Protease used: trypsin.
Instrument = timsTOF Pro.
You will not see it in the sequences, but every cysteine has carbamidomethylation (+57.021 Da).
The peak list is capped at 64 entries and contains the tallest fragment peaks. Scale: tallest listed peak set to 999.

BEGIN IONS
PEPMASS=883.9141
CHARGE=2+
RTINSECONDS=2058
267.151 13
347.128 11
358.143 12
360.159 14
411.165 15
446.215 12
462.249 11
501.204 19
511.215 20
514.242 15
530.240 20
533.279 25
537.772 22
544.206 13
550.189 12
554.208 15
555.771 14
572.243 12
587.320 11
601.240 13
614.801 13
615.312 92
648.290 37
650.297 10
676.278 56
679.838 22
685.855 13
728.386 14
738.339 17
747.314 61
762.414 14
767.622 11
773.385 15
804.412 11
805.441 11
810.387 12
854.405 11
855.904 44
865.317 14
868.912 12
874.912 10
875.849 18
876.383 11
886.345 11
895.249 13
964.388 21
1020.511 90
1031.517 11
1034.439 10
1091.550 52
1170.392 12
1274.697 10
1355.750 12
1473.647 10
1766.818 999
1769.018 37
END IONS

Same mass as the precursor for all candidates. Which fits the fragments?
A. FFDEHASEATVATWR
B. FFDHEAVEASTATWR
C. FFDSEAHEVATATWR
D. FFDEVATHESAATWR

Choice A, FFDEHASEATVATWR.

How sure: 0.99
Peak assignments: 462.249: y3, 533.279: y4, 1020.511: y9, 1091.550: y10, 614.801: y11++, 810.387: y14++, 676.278: b5, 747.314: b6, 1034.439: b9, 537.772: y10-NH3++, 267.151: a2, 874.912: p-H2O++, 1766.818: p